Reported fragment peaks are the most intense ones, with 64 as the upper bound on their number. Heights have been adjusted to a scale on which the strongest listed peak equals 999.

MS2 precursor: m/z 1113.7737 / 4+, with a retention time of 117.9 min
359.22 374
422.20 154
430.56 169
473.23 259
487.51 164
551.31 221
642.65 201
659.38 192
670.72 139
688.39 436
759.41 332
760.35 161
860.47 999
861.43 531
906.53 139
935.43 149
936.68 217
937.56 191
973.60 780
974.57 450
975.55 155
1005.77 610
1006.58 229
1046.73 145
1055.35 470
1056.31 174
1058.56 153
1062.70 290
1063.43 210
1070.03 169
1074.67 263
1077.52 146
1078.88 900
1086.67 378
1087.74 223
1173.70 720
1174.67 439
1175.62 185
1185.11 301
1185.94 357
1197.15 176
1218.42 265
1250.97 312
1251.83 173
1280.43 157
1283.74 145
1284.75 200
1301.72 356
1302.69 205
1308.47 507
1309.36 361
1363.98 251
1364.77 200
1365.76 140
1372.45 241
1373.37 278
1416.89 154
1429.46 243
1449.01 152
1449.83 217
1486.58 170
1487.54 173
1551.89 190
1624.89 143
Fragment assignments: y7 at 860.47; y8 at 973.60; y10 at 1173.70; y17++ at 1005.77; y7 iso1 at 861.43; y22++ at 1308.47; y18++ at 1055.35; y8 iso1 at 974.57; y10 iso1 at 1174.67; y5 at 688.39; y9 at 1086.67; a4 at 359.22; y11 at 1301.72; y6 at 759.41; y21++ at 1250.97; y20++ at 1185.11; y23++ at 1372.45; y9 iso1 at 1087.74; y4 at 551.31; y11 iso1 at 1302.69; y11-NH3 at 1284.75; y25++ at 1486.58; y8++ at 487.51; y6 iso1 at 760.35; y3 at 422.20; b9 at 1077.52; y11-H2O at 1283.74
What it could be:
1. AAPFNNWM(ox)EGAM(ox)EDLQDMFIVHSIEEIQSLITAHEQFK	85%
2. AAPFNNWM(ox)EGAMEDLQDM(ox)FIVHSIEEIQSLITAHEQFK	10%
Localization is not certain.
Precursor mass error: +2.4 ppm; Bond coverage: 17 of 37; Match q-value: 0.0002; Protein match: Alpha-actinin-2 (ACTN2, P35609); Location: 525-562; Residues the ladder does not order: A1-E9, G10-E13, D14-L15, F19-I20, H22-I27, Q36-K38

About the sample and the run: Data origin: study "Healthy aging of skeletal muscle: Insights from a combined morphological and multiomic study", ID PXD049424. Source species: Homo sapiens. Experimental condition: material: skeletal muscle biopsy; clinical group: healthy (no neuromuscular disorder); extract: whole tissue protein lysate, tryptic digest. Peptides were produced with trypsin as the protease. The measurements used Orbitrap Fusion Lumos as the mass spectrometer and HCD for fragmentation. Fragments were measured at unit resolution, so match them within 0.5 m/z.